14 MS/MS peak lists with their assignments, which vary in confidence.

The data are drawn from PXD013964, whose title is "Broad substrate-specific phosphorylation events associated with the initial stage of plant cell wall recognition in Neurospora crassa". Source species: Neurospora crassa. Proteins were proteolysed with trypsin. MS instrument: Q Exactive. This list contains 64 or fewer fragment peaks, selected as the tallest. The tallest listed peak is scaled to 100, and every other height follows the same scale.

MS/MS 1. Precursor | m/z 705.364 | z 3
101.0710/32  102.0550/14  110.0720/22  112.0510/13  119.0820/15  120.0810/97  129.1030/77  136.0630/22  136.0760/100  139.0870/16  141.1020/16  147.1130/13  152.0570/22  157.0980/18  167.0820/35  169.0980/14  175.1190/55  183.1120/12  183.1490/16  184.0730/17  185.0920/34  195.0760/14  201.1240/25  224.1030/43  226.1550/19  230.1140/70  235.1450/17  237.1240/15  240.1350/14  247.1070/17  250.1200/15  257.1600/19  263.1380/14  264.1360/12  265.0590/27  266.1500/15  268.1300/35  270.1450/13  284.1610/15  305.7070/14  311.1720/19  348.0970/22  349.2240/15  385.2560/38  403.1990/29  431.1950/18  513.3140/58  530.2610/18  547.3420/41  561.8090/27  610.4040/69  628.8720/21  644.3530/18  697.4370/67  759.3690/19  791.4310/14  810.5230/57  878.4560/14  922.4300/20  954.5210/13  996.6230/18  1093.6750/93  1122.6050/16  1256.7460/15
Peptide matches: not identified

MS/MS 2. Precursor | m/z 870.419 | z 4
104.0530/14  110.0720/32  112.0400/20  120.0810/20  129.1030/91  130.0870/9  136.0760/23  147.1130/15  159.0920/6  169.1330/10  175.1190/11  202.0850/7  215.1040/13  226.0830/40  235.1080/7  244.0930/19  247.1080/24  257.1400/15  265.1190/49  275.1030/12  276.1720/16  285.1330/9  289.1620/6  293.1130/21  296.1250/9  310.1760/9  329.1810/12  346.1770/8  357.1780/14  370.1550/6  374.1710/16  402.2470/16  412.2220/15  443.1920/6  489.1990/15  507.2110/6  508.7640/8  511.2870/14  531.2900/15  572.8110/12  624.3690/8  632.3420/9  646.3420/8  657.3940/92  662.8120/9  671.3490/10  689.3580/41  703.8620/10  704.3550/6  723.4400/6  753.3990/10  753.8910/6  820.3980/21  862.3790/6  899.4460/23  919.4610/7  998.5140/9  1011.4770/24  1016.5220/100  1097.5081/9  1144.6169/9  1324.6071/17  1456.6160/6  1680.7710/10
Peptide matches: not identified

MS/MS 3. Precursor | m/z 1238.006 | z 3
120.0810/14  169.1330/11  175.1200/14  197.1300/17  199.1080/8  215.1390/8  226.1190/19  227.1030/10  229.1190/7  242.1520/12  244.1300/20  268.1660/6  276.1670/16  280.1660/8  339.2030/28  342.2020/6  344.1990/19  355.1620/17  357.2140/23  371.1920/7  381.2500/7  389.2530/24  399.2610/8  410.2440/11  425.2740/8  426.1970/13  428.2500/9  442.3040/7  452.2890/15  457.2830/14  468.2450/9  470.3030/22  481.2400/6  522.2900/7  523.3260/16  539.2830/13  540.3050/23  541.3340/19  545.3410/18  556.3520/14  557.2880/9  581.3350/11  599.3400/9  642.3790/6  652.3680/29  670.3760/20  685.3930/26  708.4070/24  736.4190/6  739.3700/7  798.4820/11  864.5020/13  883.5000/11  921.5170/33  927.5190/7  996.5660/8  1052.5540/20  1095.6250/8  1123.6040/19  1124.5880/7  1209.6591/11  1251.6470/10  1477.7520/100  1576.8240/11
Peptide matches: not identified

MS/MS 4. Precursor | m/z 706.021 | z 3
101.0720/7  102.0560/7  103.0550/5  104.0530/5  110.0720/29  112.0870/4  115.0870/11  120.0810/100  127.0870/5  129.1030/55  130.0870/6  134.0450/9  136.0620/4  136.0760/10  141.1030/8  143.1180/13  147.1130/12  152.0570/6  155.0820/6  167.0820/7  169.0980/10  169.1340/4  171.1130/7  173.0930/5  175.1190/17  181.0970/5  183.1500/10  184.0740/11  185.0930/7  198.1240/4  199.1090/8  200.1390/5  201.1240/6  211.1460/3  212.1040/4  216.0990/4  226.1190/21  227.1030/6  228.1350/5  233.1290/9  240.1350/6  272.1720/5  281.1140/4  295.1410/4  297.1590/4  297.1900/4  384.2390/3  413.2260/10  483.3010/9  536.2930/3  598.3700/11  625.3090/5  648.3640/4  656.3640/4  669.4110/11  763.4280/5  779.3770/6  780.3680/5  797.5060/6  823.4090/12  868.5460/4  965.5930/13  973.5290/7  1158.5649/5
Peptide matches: not identified

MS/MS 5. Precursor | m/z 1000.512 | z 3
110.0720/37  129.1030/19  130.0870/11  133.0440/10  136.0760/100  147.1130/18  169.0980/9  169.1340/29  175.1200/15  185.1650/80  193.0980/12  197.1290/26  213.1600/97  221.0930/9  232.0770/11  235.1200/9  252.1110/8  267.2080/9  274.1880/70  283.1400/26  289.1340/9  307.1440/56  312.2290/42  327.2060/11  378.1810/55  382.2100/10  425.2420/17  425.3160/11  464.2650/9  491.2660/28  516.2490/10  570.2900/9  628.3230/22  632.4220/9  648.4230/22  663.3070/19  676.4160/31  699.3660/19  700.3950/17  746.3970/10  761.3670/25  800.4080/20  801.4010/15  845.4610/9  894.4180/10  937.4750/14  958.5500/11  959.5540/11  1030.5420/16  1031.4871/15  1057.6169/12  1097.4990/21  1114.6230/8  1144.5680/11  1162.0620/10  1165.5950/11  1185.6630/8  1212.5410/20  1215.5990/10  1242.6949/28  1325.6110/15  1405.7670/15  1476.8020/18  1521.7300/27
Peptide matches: unassigned

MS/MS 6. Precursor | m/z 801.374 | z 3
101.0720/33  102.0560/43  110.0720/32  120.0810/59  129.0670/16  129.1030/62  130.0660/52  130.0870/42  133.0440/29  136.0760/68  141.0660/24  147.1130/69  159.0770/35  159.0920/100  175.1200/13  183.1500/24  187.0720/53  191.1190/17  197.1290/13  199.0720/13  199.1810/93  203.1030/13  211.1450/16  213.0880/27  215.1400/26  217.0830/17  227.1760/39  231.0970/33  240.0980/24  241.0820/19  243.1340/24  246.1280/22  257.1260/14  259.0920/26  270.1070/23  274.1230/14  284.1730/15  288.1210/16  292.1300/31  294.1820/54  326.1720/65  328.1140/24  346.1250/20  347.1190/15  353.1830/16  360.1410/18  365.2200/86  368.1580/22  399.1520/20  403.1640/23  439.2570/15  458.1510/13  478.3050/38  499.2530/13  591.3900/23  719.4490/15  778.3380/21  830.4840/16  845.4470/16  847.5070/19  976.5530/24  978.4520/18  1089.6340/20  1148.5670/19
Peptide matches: unassigned

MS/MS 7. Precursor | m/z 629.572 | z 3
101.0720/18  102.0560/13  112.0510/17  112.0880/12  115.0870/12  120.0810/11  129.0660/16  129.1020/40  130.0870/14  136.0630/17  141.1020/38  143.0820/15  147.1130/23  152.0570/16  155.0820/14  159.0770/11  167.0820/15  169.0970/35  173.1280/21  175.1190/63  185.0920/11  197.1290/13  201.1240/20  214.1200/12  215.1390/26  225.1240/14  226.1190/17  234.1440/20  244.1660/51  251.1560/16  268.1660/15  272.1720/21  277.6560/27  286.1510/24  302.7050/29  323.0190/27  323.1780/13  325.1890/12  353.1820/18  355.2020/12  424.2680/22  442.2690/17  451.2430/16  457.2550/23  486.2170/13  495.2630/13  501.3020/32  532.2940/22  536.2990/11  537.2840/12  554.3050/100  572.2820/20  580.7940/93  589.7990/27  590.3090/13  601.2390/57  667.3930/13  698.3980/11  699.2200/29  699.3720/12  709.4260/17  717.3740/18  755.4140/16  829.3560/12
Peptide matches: unidentified

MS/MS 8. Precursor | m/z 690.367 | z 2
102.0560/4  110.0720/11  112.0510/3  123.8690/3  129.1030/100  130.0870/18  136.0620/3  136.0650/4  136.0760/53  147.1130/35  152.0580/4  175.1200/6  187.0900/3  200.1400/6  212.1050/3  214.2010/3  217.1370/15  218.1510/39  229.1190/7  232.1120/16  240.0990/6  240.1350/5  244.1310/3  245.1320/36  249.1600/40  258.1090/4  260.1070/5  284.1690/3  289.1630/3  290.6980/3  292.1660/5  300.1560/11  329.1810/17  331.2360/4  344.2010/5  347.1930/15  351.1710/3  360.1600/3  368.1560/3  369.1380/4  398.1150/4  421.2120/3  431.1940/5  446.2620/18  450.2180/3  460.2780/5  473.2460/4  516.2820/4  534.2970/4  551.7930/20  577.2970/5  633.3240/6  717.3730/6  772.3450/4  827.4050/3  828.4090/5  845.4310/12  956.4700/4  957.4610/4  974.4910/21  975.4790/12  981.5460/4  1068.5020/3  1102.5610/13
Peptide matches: unknown

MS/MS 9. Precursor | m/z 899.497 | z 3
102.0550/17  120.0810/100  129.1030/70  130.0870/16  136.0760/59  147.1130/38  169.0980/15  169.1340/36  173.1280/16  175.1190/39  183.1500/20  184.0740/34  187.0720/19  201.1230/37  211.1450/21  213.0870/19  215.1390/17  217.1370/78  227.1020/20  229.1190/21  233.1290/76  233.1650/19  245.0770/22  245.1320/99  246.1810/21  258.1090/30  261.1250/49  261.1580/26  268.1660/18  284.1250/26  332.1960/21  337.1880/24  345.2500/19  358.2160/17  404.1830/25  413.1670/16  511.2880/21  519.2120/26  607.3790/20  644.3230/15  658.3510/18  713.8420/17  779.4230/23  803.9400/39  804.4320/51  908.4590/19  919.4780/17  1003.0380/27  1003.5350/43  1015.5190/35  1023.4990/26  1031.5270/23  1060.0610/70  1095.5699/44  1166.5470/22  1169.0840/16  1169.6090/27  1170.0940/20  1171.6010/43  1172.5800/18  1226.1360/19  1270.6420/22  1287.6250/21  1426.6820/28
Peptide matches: no confident match

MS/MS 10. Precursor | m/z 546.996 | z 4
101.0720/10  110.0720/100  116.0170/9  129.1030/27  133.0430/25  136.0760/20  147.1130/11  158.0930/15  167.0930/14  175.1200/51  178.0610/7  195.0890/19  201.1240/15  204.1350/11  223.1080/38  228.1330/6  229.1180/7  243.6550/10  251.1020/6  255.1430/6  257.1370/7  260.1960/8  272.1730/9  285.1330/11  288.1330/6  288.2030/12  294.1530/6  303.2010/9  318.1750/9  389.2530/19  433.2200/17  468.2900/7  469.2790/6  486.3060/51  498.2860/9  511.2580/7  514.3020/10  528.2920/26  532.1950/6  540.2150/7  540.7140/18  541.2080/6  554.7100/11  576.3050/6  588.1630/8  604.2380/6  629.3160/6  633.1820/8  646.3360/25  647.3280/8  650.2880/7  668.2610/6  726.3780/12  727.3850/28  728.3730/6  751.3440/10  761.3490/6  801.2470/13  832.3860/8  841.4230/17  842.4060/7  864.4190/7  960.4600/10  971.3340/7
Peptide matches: none found

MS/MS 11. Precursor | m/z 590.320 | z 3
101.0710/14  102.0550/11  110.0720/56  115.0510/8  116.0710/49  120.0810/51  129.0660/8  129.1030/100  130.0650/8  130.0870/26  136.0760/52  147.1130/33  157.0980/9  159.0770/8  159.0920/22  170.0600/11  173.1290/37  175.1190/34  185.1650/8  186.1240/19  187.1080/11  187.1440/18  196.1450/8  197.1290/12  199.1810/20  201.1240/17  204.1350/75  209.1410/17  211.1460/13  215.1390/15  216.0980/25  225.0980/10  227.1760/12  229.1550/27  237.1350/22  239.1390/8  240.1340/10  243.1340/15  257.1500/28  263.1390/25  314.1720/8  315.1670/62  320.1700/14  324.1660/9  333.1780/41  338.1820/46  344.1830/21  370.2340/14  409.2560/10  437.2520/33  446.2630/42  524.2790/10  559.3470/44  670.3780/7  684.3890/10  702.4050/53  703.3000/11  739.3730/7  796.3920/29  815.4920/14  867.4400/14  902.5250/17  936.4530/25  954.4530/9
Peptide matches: no confident match

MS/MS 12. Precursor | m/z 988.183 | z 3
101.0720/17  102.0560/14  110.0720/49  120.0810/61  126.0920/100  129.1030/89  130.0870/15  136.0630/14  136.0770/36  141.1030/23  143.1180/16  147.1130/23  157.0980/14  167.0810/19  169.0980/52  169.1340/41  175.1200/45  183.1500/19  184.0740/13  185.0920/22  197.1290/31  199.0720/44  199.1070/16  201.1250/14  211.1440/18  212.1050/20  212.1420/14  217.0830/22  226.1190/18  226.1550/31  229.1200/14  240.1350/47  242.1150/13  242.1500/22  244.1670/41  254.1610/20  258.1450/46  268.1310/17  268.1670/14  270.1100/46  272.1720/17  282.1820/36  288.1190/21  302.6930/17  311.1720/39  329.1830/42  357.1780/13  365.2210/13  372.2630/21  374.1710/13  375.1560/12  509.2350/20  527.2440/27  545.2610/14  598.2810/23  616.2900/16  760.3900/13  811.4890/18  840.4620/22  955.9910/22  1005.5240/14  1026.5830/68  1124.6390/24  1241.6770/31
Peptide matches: no confident match

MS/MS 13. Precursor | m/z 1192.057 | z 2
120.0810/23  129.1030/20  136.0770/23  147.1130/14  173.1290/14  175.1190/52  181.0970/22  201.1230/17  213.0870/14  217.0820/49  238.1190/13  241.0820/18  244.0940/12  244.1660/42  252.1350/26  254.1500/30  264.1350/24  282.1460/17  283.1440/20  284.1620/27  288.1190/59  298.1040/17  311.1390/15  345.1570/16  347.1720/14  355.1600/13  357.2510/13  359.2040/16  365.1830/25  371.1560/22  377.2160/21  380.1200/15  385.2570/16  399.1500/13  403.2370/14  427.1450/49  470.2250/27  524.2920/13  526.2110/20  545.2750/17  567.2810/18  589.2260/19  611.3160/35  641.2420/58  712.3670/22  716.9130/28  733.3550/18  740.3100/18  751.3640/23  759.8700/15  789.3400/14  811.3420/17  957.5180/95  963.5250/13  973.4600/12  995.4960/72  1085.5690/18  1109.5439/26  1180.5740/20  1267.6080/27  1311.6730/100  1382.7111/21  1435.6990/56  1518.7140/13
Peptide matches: unidentified

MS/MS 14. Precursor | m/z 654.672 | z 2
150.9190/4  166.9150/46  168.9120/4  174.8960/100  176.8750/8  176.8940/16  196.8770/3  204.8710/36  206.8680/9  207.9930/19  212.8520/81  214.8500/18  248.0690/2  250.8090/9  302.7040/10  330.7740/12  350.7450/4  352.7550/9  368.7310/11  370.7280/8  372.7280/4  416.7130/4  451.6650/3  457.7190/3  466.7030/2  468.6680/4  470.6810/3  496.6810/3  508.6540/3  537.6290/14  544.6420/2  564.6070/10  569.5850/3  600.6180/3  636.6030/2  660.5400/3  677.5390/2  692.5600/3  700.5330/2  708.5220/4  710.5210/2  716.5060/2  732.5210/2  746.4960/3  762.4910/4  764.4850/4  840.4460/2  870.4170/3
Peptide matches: no peptide assigned